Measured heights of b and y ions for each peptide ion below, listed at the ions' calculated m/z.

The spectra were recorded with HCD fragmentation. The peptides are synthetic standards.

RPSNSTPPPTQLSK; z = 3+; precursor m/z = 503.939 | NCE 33
147.113 62 y1
228.122 9 b4^2
234.145 54 y2
254.161 88 b2
271.638 28 b5^2
322.162 9 b6^2
337.198 58 y6^2
341.193 53 b3
347.229 36 y3
370.688 12 b7^2
385.724 481 y7^2
434.250 416 y8^2
455.236 232 b4
475.287 11 y4
518.265 7 b10^2
528.290 7 y10^2
542.268 255 b5
576.335 62 y5
585.312 9 y11^2
643.316 580 b6
673.388 568 y6
770.441 999 y7
867.493 574 y8

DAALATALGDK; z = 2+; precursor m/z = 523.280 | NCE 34
147.113 105 y1
187.071 970 b2
258.108 766 b3
262.140 64 y2
319.161 241 y3
371.193 92 b4
432.245 223 y4
442.230 16 b5
503.282 182 y5
604.330 421 y6
675.367 999 y7
788.451 452 y8
859.488 278 y9

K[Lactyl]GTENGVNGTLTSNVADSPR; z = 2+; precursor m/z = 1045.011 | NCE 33
175.119 452 y1
258.145 485 b2
272.172 999 y2
359.204 772 y3
474.231 187 y4
488.235 86 b4
545.268 286 y5
644.336 150 y6
758.368 155 b7
758.379 155 y7
845.411 455 y8
946.459 597 y9
1059.543 362 y10
1160.591 130 y11
1217.612 590 y12
1331.644 608 b13
1331.655 608 y13
1430.723 183 y14
1487.745 274 y15